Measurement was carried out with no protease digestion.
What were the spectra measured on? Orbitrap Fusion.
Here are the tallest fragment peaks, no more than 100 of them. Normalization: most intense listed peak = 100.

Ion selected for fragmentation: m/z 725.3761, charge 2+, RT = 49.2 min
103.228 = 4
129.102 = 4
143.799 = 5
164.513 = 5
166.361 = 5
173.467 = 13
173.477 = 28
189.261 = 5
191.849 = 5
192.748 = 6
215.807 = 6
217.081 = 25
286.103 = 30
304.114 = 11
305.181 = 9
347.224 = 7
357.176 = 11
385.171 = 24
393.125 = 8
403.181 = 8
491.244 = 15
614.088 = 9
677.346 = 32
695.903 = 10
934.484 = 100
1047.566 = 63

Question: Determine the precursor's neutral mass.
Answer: The expression (m/z − 1.00728) × 2 evaluates to 1448.738 Da.

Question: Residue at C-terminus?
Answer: Residue: glycine (G).

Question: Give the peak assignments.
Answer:
mz,ion
217.081,b2
286.103,b3-H2O
304.114,b3
305.181,y3
385.171,b4-H2O
403.181,b4
491.244,y5
677.346,y7
934.484,y10
1047.566,y11

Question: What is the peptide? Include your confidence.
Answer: TDSVLGTVSVADTKG (prob. 99%)

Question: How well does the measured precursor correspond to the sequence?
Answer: Calculated m/z 725.3752 implies an error of +1.2 ppm.

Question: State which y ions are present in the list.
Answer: y3, y5, y7, y10 and y11.

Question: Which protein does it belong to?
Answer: Low-density lipoprotein receptor (LDLR, P01130), residues 491 to 505.